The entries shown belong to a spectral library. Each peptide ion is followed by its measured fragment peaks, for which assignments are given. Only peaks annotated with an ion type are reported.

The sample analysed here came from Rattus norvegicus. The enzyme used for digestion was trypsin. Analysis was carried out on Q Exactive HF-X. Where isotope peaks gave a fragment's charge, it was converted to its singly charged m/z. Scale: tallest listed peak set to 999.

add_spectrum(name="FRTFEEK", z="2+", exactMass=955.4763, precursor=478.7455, peak_mz=[102.056, 120.081, 129.102, 130.086, 147.113, 258.145, 276.154, 287.150, 304.176, 388.196, 405.220, 524.300, 552.291, 653.326, 653.337, 681.337, 782.384, 810.381, 956.486], int=[446, 430, 999, 723, 716, 413, 212, 194, 130, 77, 99, 264, 258, 72, 592, 851, 429, 316, 323], annotation=["Imm-E", "Imm-F", "y1-H2O", "y1-NH3", "y1", "y2-H2O", "y2", "b2-NH3", "b2", "b3-NH3", "b3", "a4", "b4", "y5", "a5", "b5", "a6", "b6", "p"])
Confidence in the match: 0.99

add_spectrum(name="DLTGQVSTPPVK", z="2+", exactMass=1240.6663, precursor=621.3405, peak_mz=[101.072, 129.102, 130.087, 147.113, 186.087, 201.124, 215.139, 229.118, 287.136, 330.169, 343.237, 369.177, 422.276, 440.288, 541.342, 610.352, 628.369, 727.435, 837.476, 838.457, 855.493, 912.515, 1013.572], int=[127, 107, 111, 161, 88, 807, 37, 291, 164, 102, 125, 45, 60, 999, 77, 29, 252, 254, 41, 30, 64, 188, 145], annotation=["Imm-Q", "y1-H2O", "y1-NH3", "y1", "int. GQ", "a2", "int. LT", "b2", "int. TGQ", "b3", "y3", "b4-H2O", "y4-H2O", "y4", "y5", "y6-H2O", "y6", "y7", "y8-H2O", "y8-NH3", "y8", "y9", "y10"])
Confidence in the match: 0.99

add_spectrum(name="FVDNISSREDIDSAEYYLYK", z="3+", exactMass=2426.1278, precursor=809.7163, peak_mz=[120.081, 129.102, 130.086, 136.076, 147.113, 201.124, 219.149, 230.076, 247.145, 299.142, 310.177, 327.136, 362.172, 423.263, 476.215, 586.325, 749.385, 1036.495, 1145.526, 1151.532, 1838.871, 2181.007], int=[999, 238, 94, 585, 199, 63, 618, 64, 138, 44, 266, 54, 59, 105, 53, 94, 68, 53, 43, 45, 134, 148], annotation=["Imm-F", "y1-H2O", "y1-NH3", "Imm-Y", "y1", "int. IS", "a2", "int. DN", "b2", "int. YY-CO", "y2", "int. YY", "b3", "y3", "b4", "y4", "y5", "y8", "b10-H2O", "y9", "y15", "y18"])
Confidence in the match: 0.99